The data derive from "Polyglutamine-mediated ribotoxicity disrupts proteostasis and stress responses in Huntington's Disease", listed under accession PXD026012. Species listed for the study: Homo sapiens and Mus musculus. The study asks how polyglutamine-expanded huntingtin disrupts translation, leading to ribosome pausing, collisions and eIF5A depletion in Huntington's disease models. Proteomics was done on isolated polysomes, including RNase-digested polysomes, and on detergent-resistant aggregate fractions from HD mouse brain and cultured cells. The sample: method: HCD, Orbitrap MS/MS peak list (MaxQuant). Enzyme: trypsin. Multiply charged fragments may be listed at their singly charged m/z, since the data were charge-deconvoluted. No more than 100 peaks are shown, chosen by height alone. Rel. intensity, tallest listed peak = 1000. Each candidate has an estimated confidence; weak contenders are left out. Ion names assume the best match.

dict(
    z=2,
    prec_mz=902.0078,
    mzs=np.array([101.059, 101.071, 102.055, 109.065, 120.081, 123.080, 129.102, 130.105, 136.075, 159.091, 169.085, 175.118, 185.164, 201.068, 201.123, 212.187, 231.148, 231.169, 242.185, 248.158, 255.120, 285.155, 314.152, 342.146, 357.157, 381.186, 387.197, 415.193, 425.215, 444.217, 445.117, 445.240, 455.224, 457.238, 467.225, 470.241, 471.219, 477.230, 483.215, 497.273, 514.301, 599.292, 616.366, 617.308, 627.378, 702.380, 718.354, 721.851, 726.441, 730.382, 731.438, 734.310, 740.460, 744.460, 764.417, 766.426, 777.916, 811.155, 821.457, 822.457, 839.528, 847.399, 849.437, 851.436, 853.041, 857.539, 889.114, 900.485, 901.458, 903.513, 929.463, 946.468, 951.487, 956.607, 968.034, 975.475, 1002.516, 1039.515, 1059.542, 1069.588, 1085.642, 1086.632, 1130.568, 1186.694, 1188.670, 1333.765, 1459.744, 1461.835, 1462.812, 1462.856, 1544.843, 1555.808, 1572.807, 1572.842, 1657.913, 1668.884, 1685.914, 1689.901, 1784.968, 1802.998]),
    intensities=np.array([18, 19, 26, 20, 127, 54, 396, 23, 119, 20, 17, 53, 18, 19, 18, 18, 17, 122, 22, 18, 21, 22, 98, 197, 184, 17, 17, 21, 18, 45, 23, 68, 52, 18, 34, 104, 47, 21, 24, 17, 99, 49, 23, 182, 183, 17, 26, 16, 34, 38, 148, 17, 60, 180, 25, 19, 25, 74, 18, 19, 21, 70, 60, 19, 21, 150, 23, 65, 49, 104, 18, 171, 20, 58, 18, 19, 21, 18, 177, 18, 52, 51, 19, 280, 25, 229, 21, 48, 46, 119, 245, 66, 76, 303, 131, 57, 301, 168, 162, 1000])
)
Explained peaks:
mz,ion
231.169,y2
616.366,y6
744.460,y7
857.539,y8
956.607,y9
1085.642,y10
1186.694,y11
1333.765,y12
1689.901,y14
470.241,b3
617.308,b4
718.354,b5
847.399,b6
946.468,b7
1059.542,b8
1459.744,b12
730.382,b12++
1572.842,b13
1685.914,b14
726.441,y7-H2O
839.528,y8-H2O
599.292,b4-H2O
1555.808,b13-NH3
777.916,b13-H2O++
1668.884,b14-NH3
1544.843,a13
1657.913,a14
1802.998,parent
285.155,int. NGL
445.240,int. K[+68.0262]FT
477.230,int. FTEV
102.055,immonium E
120.081,immonium F
Leading candidate: IC[+57.0215]K[+68.0262]FTEVLKTNGLLV (30%)
Measured neutral mass: 1802.001 Da